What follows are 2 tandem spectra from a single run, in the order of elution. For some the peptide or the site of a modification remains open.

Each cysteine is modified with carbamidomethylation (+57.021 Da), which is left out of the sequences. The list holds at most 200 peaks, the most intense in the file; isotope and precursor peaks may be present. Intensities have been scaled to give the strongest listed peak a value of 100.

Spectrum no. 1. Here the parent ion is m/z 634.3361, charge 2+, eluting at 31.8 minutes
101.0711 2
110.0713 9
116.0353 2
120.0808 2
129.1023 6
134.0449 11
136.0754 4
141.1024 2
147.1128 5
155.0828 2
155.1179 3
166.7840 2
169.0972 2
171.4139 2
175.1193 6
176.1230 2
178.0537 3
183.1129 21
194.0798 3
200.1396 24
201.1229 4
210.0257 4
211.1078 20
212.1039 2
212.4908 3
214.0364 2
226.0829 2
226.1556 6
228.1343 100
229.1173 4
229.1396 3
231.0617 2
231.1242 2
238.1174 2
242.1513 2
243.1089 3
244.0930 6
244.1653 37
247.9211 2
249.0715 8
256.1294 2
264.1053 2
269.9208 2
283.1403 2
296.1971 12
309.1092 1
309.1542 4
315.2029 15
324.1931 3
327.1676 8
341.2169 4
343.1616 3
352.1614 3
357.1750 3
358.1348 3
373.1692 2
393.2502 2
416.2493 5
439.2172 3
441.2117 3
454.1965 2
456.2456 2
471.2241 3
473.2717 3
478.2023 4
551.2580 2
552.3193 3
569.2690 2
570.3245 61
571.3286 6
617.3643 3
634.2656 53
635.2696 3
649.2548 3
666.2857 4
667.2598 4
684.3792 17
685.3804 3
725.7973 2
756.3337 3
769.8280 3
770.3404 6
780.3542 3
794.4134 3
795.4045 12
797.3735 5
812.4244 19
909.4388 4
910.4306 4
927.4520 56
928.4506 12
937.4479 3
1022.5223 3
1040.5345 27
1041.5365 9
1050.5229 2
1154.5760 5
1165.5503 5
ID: unassigned
Observed mass: 1266.658 Da

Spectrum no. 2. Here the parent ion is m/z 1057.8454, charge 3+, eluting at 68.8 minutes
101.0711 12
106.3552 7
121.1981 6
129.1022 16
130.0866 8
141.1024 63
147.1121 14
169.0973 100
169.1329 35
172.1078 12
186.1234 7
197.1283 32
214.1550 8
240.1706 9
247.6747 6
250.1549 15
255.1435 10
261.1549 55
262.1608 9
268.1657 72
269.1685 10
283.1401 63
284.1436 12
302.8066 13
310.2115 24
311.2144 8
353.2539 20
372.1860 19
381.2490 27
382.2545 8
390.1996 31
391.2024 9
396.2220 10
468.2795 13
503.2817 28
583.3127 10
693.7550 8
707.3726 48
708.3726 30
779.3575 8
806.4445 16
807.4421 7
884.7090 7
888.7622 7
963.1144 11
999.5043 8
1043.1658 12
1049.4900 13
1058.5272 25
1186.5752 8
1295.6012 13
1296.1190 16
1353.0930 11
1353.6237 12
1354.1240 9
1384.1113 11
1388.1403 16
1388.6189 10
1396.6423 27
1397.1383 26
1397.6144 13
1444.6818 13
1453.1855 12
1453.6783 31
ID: no confident match
Observed mass: 3170.514 Da

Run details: Organisms in this study: Mus musculus and Rattus norvegicus. Proteins were subjected to digestion with trypsin.